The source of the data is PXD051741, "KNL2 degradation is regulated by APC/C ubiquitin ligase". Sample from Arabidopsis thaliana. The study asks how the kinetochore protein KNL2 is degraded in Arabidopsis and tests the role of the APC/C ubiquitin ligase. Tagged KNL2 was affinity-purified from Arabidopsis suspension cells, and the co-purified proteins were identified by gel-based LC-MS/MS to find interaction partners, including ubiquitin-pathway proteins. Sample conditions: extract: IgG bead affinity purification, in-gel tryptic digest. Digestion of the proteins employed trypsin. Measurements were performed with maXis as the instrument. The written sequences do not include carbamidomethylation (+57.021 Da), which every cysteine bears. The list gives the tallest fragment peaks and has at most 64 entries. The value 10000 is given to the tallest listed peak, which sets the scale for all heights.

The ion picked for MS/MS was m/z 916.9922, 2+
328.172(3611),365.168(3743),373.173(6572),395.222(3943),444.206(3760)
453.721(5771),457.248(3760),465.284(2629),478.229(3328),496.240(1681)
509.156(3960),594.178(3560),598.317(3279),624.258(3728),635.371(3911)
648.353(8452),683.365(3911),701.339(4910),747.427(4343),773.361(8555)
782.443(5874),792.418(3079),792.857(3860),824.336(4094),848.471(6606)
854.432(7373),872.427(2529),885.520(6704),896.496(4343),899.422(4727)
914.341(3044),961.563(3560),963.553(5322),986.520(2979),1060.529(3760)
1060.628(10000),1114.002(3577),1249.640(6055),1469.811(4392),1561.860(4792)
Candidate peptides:
* N(deam)GVTATDLVLTVTQMLR, probability 95%
Modified residues: deamidation on N1
Theoretical neutral mass: 1831.9713 Da
Explained intensity: 36%
Bond coverage: 8 of 16
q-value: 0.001
Stretches of unproven order: N1-V3, T6-L8, T13-R17
Peaks accounted for: 373.173 (b4); 444.206 (b5); 648.353 (y5); 747.427 (y6); 773.361 (b8); 848.471 (y7); 854.432 (b9-H2O); 872.427 (b9); 961.563 (y8); 1060.628 (y9); 1561.860 (y14)